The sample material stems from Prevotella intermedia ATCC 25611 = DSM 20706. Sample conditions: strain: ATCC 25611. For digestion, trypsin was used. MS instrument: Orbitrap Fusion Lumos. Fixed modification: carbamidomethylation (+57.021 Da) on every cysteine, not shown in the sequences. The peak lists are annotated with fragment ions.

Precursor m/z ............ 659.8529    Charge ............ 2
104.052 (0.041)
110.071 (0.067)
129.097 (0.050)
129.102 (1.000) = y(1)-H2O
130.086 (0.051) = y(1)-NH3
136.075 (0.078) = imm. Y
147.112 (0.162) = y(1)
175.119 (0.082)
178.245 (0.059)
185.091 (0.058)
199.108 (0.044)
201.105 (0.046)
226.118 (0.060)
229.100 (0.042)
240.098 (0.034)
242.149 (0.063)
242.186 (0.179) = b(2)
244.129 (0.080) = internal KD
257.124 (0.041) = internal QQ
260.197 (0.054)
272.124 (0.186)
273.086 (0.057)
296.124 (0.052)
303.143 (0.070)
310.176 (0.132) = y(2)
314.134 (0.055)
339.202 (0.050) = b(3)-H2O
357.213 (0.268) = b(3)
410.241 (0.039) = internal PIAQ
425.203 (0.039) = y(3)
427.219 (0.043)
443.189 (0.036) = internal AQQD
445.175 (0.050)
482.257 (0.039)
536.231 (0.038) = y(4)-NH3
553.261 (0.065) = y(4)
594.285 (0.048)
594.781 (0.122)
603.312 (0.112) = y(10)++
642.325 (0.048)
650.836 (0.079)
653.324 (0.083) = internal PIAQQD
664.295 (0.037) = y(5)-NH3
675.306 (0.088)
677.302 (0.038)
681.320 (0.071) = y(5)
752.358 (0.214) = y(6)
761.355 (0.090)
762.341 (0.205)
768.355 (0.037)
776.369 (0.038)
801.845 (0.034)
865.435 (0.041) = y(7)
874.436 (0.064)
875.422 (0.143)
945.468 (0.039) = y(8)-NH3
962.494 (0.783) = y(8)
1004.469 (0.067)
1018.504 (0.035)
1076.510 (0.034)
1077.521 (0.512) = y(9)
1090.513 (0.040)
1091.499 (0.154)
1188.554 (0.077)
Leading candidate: IKDPIAQQDYK (high, 99%)
Modified residues: none | Formula: C59H95N15O19 | Theoretical neutral mass: 1317.6929 Da | Matched intensity: 61% | Backbone bonds with an ion: 10 of 10 | Order taken from the database: none